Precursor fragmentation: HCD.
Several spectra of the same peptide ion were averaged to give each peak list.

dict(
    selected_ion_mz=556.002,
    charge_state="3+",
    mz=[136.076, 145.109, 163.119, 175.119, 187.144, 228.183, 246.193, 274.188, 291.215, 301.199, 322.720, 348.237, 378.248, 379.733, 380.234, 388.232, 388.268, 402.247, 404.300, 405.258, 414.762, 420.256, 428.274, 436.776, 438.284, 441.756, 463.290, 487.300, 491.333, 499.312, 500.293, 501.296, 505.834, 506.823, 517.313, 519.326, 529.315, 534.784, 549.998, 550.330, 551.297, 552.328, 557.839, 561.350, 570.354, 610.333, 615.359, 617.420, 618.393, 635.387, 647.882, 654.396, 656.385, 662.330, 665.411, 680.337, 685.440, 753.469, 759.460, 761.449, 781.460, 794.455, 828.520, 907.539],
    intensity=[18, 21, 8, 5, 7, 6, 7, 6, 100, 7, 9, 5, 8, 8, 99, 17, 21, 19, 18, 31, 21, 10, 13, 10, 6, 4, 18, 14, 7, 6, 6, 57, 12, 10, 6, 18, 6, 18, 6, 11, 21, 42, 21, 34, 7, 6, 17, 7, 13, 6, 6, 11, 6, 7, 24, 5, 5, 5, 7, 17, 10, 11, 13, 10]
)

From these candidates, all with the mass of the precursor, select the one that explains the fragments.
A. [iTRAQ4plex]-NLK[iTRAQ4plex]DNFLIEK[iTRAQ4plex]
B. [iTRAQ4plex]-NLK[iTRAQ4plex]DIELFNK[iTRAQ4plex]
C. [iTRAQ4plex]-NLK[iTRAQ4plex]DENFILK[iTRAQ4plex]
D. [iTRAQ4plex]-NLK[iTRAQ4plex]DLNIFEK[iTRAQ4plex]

B fits best. In terms of matched b and y ions, the counts are 7 for A, 13 for B, 7 for C and 10 for D.

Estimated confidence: firm
Interpreted peaks:
ion	m/z
tag ion	145.11
y1-NH3	274.19
y1	291.22
b3²⁺	322.72
b4²⁺	380.23
y2-NH3	388.23
y2	405.26
b5²⁺	436.78
b6²⁺	501.30
p-H2O³⁺	550.00
p-NH3³⁺	550.33
y3	552.33
b7²⁺	557.84
y8²⁺	647.88
y4	665.41
b4	759.46
y5	794.46
y6	907.54